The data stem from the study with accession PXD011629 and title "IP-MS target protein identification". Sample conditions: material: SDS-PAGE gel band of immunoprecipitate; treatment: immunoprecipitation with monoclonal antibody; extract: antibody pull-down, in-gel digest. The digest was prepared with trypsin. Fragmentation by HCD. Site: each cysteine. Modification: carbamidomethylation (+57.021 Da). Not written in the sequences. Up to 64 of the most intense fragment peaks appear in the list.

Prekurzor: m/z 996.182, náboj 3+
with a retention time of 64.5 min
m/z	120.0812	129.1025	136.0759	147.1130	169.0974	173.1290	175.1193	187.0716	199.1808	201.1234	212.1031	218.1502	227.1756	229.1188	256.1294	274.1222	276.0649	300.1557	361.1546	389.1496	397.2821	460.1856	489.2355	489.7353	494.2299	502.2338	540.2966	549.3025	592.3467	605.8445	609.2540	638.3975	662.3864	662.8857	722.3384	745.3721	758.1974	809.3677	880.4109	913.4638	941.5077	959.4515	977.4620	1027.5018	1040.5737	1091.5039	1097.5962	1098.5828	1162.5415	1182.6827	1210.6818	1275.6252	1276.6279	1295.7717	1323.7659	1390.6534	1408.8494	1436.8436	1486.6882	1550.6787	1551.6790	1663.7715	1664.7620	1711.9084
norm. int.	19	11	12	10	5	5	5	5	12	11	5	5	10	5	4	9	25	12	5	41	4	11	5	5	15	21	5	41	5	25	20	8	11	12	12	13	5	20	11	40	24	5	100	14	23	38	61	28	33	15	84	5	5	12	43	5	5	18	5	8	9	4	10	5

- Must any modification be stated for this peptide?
  Yes. Reportable: oxidation on M26.

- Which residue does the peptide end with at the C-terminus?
  That is lysine (K).

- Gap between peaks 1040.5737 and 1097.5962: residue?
  For a gap of 57.0225, the match is glycine (G), with residue mass 57.0215.

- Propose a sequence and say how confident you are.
  LGRPTLSSEVGIIICDIANPASLDEM(+15.99)AK (firm, 99%)

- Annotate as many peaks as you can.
  - 977.46: y9
- 1210.68: b12
- 1097.60: b11
- 1323.77: b13
- 389.15: int. ICD
- 549.30: b11^2
- 913.46: y9-CH4SO
- 1091.50: y10
- 1162.54: y11
- 605.84: b12^2
- 276.06: int. CD
- 941.51: b9
- 1040.57: b10
- 502.23: int. IICD
- 609.25: y5
- 809.37: y7
- 1436.84: b14
- 494.23: y4
- 1182.68: a12
- 1027.50: y10-CH4SO
- 745.37: y7-CH4SO
- 199.18: int. II-CO
- 722.34: y6
- 1295.77: a13
- 300.16: int. DIA
- 662.89: b13^2 M+1
- 129.10: y1-H2O
- 460.19: int. CDIA
- 662.39: b13^2
- 201.12: y2-NH3
- 880.41: y8
- 227.18: int. II
- 147.11: y1
- 1551.68: y14 M+1
- 274.12: int. IC
- 1550.68: y14
- 638.40: b6
- 1486.69: y14-CH4SO
- 540.30: b11-H2O^2
- 212.10: int. NP
- 1390.65: y13
- 229.12: int. EV
- 169.10: int. PA
- 1711.91: b16
- 1276.63: y12 M+1
- 1275.63: y12
- 959.45: y9-H2O
- 218.15: y2
- 1408.85: a14
- 489.74: y9^2 M+1
- 489.24: y9^2
- 256.13: int. PAS
- 397.28: int. GIII
- 1663.77: y15

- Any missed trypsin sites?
  Missed cleavages: none.

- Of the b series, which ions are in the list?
  b6, b9, b10, b11, b12, b13, b14 and b16.

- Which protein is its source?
  Saccharopine dehydrogenase-like oxidoreductase (SCCPDH, Q8NBX0, Homo sapiens), residues 63 to 90.